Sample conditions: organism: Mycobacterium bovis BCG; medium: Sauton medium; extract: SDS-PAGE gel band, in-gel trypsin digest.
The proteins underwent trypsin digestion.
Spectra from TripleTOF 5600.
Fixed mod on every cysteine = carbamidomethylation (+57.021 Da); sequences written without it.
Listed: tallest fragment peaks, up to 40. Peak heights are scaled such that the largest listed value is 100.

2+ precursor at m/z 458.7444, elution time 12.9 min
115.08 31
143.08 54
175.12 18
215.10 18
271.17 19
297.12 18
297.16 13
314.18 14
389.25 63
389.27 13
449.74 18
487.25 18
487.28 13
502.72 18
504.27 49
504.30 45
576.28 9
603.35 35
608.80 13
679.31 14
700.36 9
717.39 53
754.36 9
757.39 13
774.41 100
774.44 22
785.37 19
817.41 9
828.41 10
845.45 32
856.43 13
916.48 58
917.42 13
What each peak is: 389.25 = y3, 603.35 = y5, 717.39 = y6, 774.41 = y7, 845.45 = y8, 143.08 = b2, 271.17 = y2-NH3, 487.25 = y4-NH3, 700.36 = y6-NH3, 757.39 = y7-NH3, 828.41 = y8-NH3, 297.12 = b4-NH3, 449.74 = prec-H2O 2+, 916.48 = prec, 215.10 = internal-VD
Suggested sequence: AAGNVDTLR, 99%
PTMs: none
Formula: C37H65N13O14
Explained intensity: 61%
Cleavages seen: 5 of 8
Neutral mass: 915.474 Da